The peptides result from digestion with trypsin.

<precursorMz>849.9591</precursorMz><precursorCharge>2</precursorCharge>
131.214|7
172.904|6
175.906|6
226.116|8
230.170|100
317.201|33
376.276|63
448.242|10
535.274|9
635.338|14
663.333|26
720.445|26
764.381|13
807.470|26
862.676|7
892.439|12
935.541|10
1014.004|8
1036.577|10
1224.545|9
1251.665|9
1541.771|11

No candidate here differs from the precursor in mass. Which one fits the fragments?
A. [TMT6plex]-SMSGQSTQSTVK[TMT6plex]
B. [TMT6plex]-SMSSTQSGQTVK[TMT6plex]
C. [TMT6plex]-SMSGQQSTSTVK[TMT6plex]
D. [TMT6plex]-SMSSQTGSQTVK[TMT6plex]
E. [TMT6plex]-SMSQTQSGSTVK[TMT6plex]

Option E, [TMT6plex]-SMSQTQSGSTVK[TMT6plex]. b and y ions that find a matching peak: 5 for A, 5 for B, 5 for C, 5 for D and 12 for E.

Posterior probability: 99%
What each peak is: 230.170 cleaved tag; 317.201 b1; 376.276 y1; 448.242 b2; 535.274 b3; 635.338 a4; 663.333 b4; 720.445 y5; 764.381 b5; 807.470 y6; 892.439 b6; 935.541 y7; 1036.577 y8; 1251.665 y10